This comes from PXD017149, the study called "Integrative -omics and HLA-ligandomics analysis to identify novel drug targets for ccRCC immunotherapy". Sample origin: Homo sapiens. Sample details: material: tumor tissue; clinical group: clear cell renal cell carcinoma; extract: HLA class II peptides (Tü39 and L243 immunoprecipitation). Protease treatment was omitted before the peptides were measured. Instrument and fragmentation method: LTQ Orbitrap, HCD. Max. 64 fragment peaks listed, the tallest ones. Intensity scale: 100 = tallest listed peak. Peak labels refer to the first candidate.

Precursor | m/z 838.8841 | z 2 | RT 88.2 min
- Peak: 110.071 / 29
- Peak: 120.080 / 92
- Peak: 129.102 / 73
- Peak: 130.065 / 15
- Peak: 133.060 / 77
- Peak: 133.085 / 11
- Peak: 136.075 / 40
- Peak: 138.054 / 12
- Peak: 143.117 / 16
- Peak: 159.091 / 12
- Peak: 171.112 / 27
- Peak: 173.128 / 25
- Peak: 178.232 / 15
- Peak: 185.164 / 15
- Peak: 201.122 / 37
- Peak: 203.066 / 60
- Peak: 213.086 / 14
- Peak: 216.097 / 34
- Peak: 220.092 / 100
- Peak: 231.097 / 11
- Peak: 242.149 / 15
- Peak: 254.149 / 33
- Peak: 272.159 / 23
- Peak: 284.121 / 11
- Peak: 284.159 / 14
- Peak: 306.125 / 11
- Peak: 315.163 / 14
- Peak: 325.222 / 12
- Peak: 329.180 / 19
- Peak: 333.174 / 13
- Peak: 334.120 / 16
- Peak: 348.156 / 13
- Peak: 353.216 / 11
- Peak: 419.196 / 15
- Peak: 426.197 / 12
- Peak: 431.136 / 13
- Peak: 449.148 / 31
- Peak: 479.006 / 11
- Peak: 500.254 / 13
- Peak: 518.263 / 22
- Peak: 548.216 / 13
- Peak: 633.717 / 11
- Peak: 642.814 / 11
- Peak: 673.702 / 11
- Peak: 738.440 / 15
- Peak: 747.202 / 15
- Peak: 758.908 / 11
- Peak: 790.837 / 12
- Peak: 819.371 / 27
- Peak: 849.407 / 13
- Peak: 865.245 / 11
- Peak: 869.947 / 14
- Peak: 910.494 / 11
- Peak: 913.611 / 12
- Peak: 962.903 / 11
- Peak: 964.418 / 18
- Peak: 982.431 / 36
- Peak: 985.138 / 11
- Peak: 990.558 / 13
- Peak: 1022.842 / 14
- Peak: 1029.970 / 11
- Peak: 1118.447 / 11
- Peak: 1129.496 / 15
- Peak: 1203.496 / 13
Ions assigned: 133.060 is y1 +N; 220.092 is y2 +S; 333.174 is y3 +L; 171.112 is b2 +VA; 272.159 is b3 +T; 518.263 is b5 +VM(+15.99); 819.371 is b7 +WD; 982.431 is b8 +Y; 1129.496 is b9 +F; 203.066 is y2-NH3; 315.163 is y3-H2O; 254.149 is b3-H2O; 353.216 is b4-H2O; 500.254 is b5-H2O; 964.418 is b8-H2O; 143.117 is a2; 173.128 is int TV-CO; 201.122 is int TV; 216.097 is int SQ; 242.149 is int QL; 306.125 is int M(+15.99)W-CO; 329.180 is int SQL; 334.120 is int M(+15.99)W; 348.156 is int TVM(+15.99); 419.196 is int ATVM(+15.99); 449.148 is int M(+15.99)WD; 548.216 is int VM(+15.99)WD; 120.080 is imm(F); 136.075 is imm(Y); 159.091 is imm(W)
First choice: VATVM(+15.99)WDYFSQLSN
Estimated probability: 0.99
Lower-ranked matches: none in contention
PTMs: oxidation on M5
Formula: C76H109N17O24S
Matched intensity: 64%
Bond coverage: 9 of 13
From protein: Apolipoprotein A-IV (APOA4, P06727)
Position in protein: 27-40
Organism: Homo sapiens
Order not shown by the fragments: V1-A2, V4-M5, W6-D7, S10-Q11